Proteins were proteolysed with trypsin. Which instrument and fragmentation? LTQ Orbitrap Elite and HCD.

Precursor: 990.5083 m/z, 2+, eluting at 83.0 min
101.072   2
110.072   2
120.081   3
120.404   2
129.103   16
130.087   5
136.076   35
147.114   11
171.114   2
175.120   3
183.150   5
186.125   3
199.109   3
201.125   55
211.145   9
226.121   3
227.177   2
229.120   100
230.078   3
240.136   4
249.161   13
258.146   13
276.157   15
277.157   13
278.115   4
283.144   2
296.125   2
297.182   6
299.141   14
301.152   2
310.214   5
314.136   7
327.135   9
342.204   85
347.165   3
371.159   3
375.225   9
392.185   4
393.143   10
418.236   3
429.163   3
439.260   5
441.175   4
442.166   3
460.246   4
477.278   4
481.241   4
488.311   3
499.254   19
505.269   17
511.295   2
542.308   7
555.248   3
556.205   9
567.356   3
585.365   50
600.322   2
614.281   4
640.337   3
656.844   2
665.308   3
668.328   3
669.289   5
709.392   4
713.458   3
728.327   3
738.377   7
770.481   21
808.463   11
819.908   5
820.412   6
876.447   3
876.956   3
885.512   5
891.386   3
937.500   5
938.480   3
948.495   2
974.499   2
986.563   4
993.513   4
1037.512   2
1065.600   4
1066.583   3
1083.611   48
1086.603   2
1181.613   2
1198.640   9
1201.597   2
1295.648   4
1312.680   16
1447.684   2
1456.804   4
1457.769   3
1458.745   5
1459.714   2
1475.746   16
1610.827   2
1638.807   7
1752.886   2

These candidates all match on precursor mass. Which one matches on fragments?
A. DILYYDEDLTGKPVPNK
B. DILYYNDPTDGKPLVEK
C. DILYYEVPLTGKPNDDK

(B)
Match counts for b and y ions: 12 for A, 23 for B and 12 for C.

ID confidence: confident
Peak assignments:
* 229.120 = b2
* 342.204 = b3
* 201.125 = a2
* 585.365 = y5
* 1083.611 = y10
* 136.076 = Y immonium
* 770.481 = y7
* 499.254 = int PTDGK
* 505.269 = b4
* 129.103 = y1-H2O
* 1475.746 = y13
* 1312.680 = y12
* 276.157 = y2
* 299.141 = int YY-CO
* 258.146 = y2-H2O
* 249.161 = int LY-CO
* 277.157 = int LY
* 147.114 = y1
* 393.143 = int YND
* 375.225 = y3
* 1198.640 = y11
* 327.135 = int YY
* 211.145 = int PL
* 556.205 = int YYND
* 1638.807 = y14
* 738.377 = y13(2+)
* 314.136 = int DPT
* 542.308 = y10(2+)
* 820.412 = y14(2+) 13C
* 819.908 = y14(2+)
* 310.214 = int PLV
* 130.087 = y1-NH3
* 439.260 = int PLVE
* 885.512 = y8
* 183.150 = int PL-CO
* 278.115 = int YN
* 1065.600 = y10-H2O
* 1295.648 = y12-NH3
* 986.563 = y9
* 876.956 = y15(2+) 13C
* 567.356 = y5-H2O
* 668.328 = b5
* 429.163 = int DPTD
* 199.109 = int PT
* 371.159 = int PTDG
* 876.447 = y15(2+)
* 186.125 = int GK
* 488.311 = y4
* 230.078 = int ND
* 713.458 = y6
* 640.337 = a5
* 1066.583 = y10-NH3
* 301.152 = int DGK
* 227.177 = int IL
* 171.114 = int PT-CO
* 656.844 = y12(2+)
* 1181.613 = y11-NH3
* 296.125 = int DPT-H2O